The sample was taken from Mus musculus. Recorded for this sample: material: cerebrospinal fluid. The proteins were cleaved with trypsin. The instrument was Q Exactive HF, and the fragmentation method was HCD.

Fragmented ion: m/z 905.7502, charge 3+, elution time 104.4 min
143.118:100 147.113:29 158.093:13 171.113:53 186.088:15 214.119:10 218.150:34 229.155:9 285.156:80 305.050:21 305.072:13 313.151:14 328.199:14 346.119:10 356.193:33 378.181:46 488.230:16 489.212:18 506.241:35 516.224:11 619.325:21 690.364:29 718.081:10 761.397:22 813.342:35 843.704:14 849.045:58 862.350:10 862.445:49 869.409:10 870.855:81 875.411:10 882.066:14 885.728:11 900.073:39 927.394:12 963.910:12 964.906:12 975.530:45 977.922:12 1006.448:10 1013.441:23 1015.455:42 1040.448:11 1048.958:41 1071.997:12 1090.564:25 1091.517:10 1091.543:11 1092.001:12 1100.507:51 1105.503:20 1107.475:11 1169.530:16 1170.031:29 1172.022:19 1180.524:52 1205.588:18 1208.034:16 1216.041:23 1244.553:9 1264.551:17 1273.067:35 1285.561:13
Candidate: AVNAC[Carbamidomethyl]GINC[Carbamidomethyl]SALLQDDITAAIQC[Carbamidomethyl]AK and a potassium ion in place of a proton (+37.956 Da), position not fixed by the fragments
Estimated confidence: 0.90
Protein match: Lysozyme C-2 (Lyz2, P08905); Protein positions: 91-115
Peak annotations: 143.118: a_2, 285.156: b_3, 849.045: y_23+++, 171.113: b_2, 1180.524: y_21++, 1100.507: y_20++, 862.445: y_8, 378.181: y_3, 975.530: y_9, 1015.455: y_18++, 900.073: precursor-NH3+++, 1273.067: y_23++, 506.241: y_4, 218.150: y_2, 356.193: b_4, 690.364: y_6, 147.113: y_1, 1090.564: y_10, 1216.041: y_22++, 761.397: y_7, 619.325: y_5, 1172.022: y_21-NH3++, 489.212: y_4-NH3, 1264.551: y_23-NH3++, 488.230: y_4-H2O, 186.088: NA internal, 328.199: a_4, 882.066: y_24+++, 158.093: NA-CO internal, 1092.001: y_20-NH3++, 1071.997: y_19++, 516.224: b_5, 1091.517: y_20-H2O++, 346.119: NAC[Carbamidomethyl] internal, 1006.448: y_18-H2O++, 214.119: VN internal, 869.409: y_16-H2O++